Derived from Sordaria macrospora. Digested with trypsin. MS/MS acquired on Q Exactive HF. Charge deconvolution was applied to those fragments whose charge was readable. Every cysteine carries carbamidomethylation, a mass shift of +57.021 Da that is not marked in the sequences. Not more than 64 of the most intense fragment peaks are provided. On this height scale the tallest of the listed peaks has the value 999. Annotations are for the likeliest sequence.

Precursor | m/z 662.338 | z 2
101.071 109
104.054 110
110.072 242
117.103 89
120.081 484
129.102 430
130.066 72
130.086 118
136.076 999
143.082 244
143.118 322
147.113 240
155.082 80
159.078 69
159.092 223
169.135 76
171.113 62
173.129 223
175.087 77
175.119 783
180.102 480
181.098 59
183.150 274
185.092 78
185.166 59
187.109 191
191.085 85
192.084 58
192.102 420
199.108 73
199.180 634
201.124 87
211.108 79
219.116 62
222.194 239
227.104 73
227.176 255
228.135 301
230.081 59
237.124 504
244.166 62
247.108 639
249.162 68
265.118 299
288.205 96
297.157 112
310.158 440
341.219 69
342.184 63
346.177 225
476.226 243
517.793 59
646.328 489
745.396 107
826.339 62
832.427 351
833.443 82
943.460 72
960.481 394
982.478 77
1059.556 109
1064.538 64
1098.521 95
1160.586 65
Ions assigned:
- 175.119: y1 +R
- 476.226: y3 +WD
- 646.328: y5 +GI
- 745.396: y6 +V
- 832.427: y7 +S
- 960.481: y8 +Q
- 1059.556: y9 +V
- 1160.586: y10 +T
- 265.118: b2 +YT
- 943.460: y8-NH3
- 247.108: b2-H2O
- 346.177: b3-H2O
- 237.124: a2
- 143.118: internal GI-CO
- 171.113: internal GI
- 173.129: internal TV-CO
- 201.124: internal TV
- 228.135: internal VQ
- 101.071: imm Q
- 136.076: imm Y
- 159.092: imm W
Possible peptides:
1. YTVQSVGIWDR (confidence 99%)
Mods: none; Bond coverage: 8 of 10; Protein's organism: Sordaria macrospora; Order not fixed by the main ion series: G7-I8, W9-D10